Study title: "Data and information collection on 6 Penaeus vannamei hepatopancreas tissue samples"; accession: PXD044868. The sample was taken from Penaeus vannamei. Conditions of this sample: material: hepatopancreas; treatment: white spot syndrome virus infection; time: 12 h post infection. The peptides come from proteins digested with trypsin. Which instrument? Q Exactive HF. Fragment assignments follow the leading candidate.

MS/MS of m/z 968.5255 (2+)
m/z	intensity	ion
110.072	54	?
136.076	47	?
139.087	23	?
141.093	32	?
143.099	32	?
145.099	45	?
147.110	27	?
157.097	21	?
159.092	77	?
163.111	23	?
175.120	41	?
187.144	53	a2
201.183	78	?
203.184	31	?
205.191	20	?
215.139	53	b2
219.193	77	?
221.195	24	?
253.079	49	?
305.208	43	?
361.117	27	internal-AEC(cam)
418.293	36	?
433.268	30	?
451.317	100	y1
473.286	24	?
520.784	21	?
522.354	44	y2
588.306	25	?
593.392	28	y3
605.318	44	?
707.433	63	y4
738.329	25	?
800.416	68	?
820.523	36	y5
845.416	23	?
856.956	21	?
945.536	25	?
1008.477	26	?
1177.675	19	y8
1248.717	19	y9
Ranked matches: {"TIAEC(cam)LADELINAAK(itraq8)": "99%"}
Modifications: carbamidomethylation on C5 and an iTRAQ 8-plex tag on K15; Molecular formula: C76[13C]7H142N21[15N]O28S; Error: +3.9 ppm; Bonds covered: 8 of 14; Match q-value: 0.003; Order not fixed by the main ion series: T1-I2, A3-L6, D8-L10